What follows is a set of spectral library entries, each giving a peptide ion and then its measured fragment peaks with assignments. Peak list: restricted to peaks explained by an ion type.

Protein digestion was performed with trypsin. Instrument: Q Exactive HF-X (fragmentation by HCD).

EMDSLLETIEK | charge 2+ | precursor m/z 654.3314
102.057: 0.129 [a1]
129.104: 0.214 [y1-18]
130.088: 0.133 [y1-17]
147.115: 0.309 [y1]
173.131: 0.118 [int(SL-28)]
175.074: 0.203 [int(DS-28)]
201.126: 0.115 [int(SL)]
203.069: 0.116 [int(DS)]
215.142: 0.073 [int(TI)]
233.099: 0.624 [a2]
243.083: 0.481 [b2-18]
243.137: 0.099 [int(LE)]
258.148: 0.189 [y2-18]
261.094: 0.136 [b2]
276.159: 0.286 [y2]
326.175: 0.097 [int(LET-18)]
344.186: 0.125 [int(LET)]
358.111: 0.275 [b3-18]
389.244: 0.159 [y3]
445.144: 0.434 [b4-18]
490.296: 0.380 [y4]
601.323: 0.151 [y5-18]
619.338: 0.550 [y5]
732.423: 1.000 [y6]
845.508: 0.292 [y7]
932.542: 0.243 [y8]
1047.571: 0.451 [y9]
Conf.: near certain

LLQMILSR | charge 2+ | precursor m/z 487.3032
101.073: 0.214 [imm Q]
158.095: 0.015 [y1-17]
173.131: 0.076 [int(LS-28)]
175.121: 0.120 [y1]
199.183: 0.816 [a2]
201.126: 0.028 [int(LS)]
227.178: 0.224 [b2]
232.113: 0.024 [int(QM-28)]
242.153: 0.102 [int(LQ)]
244.666: 0.029 [y4(2+)]
245.131: 0.048 [y2-17]
260.111: 0.043 [int(QM)]
262.155: 0.191 [y2]
355.238: 0.140 [b3]
358.215: 0.038 [y3-17]
365.212: 0.395 [y6-18(2+)]
373.195: 0.046 [int(LQM)]
375.240: 0.285 [y3]
430.762: 0.015 [y7(2+)]
619.368: 0.682 [y5]
729.416: 0.079 [y6-18]
730.401: 0.187 [y6-17]
747.428: 1.000 [y6]
843.484: 0.013 [y7-17]
860.515: 0.135 [y7]
Conf.: near certain